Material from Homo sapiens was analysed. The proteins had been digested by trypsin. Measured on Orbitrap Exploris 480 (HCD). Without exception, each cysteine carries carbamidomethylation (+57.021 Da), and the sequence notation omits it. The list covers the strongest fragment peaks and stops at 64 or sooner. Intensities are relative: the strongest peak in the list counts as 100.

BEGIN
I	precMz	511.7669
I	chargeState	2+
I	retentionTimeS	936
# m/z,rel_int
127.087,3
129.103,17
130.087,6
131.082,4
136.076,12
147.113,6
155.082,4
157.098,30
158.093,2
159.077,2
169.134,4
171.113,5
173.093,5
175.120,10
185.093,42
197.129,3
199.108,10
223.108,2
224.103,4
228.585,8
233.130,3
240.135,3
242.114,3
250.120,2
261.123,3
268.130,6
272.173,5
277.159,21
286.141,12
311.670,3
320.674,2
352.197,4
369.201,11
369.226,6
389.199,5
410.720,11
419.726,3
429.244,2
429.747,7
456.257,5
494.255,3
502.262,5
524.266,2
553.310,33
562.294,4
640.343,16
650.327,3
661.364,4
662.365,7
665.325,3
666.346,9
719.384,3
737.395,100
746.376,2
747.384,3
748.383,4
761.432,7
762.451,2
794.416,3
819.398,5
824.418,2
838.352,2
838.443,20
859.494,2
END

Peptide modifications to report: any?
Nope.

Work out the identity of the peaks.
175.12 -> y1 +R | 272.17 -> y2 +P | 369.23 -> y3 +P | 456.26 -> y4 +S | 553.31 -> y5 +P | 277.16 -> y5^2+ | 640.34 -> y6 +S | 320.67 -> y6^2+ | 737.40 -> y7 +P | 369.20 -> y7^2+ | 838.44 -> y8 +T | 419.73 -> y8^2+ | 185.09 -> b2 +SP | 286.14 -> b3 +T | 158.09 -> y1-NH3 | 352.20 -> y3-NH3 | 311.67 -> y6-H2O^2+ | 719.38 -> y7-H2O | 410.72 -> y8-H2O^2+ | 268.13 -> b3-H2O | 157.10 -> a2 | 171.11 -> internal PT-CO | 199.11 -> internal PT

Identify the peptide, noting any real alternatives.
SPTPSPSPPR, confident, 99%

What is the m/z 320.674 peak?
m/z 320.674: y6^2+, the last 6 residues (SPSPPR), charge 2+.

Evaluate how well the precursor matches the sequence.
Using the theoretical m/z of 511.7669, one obtains an error of 0.0 ppm.

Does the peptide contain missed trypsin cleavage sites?
No, none.